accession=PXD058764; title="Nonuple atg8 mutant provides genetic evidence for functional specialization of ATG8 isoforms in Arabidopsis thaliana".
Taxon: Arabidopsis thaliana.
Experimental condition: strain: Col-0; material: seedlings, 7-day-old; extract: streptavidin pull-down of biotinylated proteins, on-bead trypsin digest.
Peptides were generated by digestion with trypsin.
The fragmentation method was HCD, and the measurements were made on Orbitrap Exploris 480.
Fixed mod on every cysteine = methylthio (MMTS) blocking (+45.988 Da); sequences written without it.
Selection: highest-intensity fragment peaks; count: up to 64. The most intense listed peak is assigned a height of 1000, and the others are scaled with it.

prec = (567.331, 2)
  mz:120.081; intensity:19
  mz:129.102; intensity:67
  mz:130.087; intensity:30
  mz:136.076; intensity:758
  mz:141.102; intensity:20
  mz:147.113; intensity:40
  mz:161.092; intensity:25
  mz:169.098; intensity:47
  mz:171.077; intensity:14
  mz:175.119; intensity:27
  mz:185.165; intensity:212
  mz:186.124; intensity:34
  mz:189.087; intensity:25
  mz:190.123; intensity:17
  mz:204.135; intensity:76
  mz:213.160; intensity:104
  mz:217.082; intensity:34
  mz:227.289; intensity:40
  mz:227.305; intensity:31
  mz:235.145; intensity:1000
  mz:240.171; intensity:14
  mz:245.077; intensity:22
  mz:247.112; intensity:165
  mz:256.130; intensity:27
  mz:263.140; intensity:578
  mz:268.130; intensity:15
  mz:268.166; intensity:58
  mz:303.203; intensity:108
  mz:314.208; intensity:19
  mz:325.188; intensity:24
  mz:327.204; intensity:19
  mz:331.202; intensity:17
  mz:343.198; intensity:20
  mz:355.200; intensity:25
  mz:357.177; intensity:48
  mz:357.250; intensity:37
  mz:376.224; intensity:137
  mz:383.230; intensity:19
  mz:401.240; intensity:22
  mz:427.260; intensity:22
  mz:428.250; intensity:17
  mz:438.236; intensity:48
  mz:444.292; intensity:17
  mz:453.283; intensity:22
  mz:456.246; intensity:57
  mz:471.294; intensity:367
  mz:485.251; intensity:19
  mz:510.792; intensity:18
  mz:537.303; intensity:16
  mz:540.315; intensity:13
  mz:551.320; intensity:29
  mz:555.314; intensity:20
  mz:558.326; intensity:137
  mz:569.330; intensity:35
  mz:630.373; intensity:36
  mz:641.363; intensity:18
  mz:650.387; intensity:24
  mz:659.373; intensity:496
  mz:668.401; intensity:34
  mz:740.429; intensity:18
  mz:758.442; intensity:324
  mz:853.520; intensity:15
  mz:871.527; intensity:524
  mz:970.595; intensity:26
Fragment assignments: 147.113 = y1 | 204.135 = y2 | 303.203 = y3 | 471.294 = y5 | 558.326 = y6 | 659.373 = y7 | 758.442 = y8 | 871.527 = y9 | 970.595 = y10 | 263.140 = b2 | 376.224 = b3 | 129.102 = y1-H2O | 130.087 = y1-NH3 | 186.124 = y2-H2O | 540.315 = y6-H2O | 641.363 = y7-H2O | 740.429 = y8-H2O | 853.520 = y9-H2O | 427.260 = y9-H2O++ | 235.145 = a2 | 141.102 = PA-CO internal | 161.092 = TS-CO internal | 169.098 = PA internal | 171.077 = TS-H2O internal | 185.165 = VL-CO internal | 189.087 = TS internal | 213.160 = VL internal | 256.130 = SPA internal | 268.166 = PAV internal | 314.208 = LVT internal | 325.188 = PAVG internal | 355.200 = SPAV internal | 357.177 = TSPA internal | 401.240 = LVTS internal | 136.076 = immonium Y
Call: YVLVTSPAVGK (prob. 0.99)
Modifications: none
Matched intensity: 86%
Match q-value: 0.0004
Measured neutral mass: 1132.647 Da
Peptide ends: one end was not made by the enzyme
Residues whose order the peaks leave open: P7-A8